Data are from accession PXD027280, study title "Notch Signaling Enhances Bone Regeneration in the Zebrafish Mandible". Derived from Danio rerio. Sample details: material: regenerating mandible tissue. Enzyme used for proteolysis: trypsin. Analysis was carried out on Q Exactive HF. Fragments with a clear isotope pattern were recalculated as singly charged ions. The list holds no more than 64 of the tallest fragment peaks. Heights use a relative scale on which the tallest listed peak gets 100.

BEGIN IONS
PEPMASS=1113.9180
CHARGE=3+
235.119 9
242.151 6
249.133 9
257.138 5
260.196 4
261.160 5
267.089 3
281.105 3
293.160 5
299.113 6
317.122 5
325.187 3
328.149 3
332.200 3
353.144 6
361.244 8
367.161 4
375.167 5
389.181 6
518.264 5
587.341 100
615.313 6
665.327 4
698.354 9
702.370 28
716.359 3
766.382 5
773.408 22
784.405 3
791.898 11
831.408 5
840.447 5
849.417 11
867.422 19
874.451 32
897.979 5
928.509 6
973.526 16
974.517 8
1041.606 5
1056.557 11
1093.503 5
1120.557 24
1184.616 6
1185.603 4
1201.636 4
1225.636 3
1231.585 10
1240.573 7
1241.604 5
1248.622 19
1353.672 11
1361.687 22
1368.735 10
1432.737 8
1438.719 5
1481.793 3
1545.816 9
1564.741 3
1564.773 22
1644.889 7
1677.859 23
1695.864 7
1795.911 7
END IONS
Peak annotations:
- y_2+ +IK, 260.196
- y_3+ +T, 361.244
- y_5+ +PE, 587.341
- y_6+ +D, 702.370
- y_7+ +A, 773.408
- y_8+ +T, 874.451
- y_9+ +V, 973.526
- y_10+ +M[Oxidation], 1120.557
- y_11+ +Q, 1248.622
- y_12+ +L, 1361.687
- y_13+ +A, 1432.737
- y_14+ +I, 1545.816
- y_15+ +V, 1644.889
- b_2+ +FL, 261.160
- b_3+ +A, 332.200
- b_5+ +GE, 518.264
- b_6+ +F, 665.327
- b_7+ +T, 766.382
- b_8+ +T, 867.422
- b_10+ +PE, 1093.503
- b_11+ +F, 1240.573
- b_12+ +I, 1353.672
- b_15+ +QTL, 1695.864
- y_10-CH4SO+, 1056.557
- y_11-CH4SO+, 1184.616
- y_11-NH3+, 1231.585
- y_13-CH4SO+, 1368.735
- b_8-H2O+, 849.417
- b_14-H2O+, 1564.773
- b_15-H2O+, 1677.859
- int(IQ), 242.151
- int(TPE), 328.149
- int(QM[Oxidation]V), 375.167
- int(PEFIQ), 615.313
- int(PEFIQT), 716.359
ID: FLAGEFTTPEFIQTLVIALQM[Oxidation]VTADPETIK, 99%
PTMs: oxidation on M21
Matched intensity: 76%
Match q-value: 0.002
Measured neutral mass: 3338.732 Da
Stretches of unproven order: F1-L2, G4-E5, P9-E10, Q13-L15, P26-E27, I29-K30